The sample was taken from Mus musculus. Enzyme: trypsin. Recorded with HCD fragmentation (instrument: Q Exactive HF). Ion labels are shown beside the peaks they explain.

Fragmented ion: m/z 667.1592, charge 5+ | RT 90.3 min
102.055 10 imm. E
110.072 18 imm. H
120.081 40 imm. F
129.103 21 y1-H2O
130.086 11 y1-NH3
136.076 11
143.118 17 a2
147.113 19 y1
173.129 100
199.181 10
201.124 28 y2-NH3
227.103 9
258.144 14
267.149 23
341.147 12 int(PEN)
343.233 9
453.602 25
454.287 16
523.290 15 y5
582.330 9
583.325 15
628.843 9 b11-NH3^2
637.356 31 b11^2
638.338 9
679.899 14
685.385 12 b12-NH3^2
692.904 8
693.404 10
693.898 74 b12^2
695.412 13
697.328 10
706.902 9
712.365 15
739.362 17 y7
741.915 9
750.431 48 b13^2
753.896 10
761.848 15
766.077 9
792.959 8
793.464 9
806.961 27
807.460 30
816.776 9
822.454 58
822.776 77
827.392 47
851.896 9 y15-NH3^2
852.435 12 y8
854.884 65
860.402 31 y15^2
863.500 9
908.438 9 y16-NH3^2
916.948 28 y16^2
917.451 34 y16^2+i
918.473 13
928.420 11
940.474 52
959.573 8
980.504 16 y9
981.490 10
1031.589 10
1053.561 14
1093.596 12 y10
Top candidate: GIIHRDLKPENILLNEDMHIQITDFGTAK (confidence 0.90)
Mods: none
Error: +6.0 ppm
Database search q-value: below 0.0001
Observed mass: 3330.760 Da